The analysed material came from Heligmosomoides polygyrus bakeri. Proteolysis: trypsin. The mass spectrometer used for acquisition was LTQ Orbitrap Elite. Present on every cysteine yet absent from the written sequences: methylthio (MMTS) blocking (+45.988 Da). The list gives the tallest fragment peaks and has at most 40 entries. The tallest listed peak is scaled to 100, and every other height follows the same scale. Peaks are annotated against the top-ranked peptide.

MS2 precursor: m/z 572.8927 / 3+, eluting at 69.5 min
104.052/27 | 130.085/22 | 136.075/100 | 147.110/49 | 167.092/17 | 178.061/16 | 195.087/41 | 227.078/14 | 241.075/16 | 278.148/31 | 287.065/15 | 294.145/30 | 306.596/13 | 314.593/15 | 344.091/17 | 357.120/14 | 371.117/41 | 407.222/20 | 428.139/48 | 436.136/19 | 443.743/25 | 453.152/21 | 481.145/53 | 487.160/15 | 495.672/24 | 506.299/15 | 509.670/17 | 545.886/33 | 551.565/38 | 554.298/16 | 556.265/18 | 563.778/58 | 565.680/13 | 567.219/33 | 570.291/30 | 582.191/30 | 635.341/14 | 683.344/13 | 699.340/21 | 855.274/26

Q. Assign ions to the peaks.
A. y1 (147.110) | y2 (294.145) | y4 (570.291) | y5 (699.340) | b2 (195.087) | b4 (481.145) | b4(2+) (241.075) | b5(2+) (306.596) | b6(2+) (371.117) | b7 (855.274) | b7(2+) (428.139) | b8(2+) (509.670) | y1-NH3 (130.085) | y4-CH4SO (506.299) | y5-CH4SO (635.341) | b9-NH3(2+) (565.680) | a2 (167.092) | a4 (453.152) | parent-NH3(3+) (567.219) | internal HC (287.065) | imm M (104.052) | imm Y (136.075)

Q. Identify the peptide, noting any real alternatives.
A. GHCHMENYEYLM(ox)K (very strong)

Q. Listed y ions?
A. y1, y2, y4 and y5.

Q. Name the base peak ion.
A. The ion imm Y accounts for m/z 136.075: the immonium ion of tyrosine.

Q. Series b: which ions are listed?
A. b2, b4, b5, b6, b7 and b8.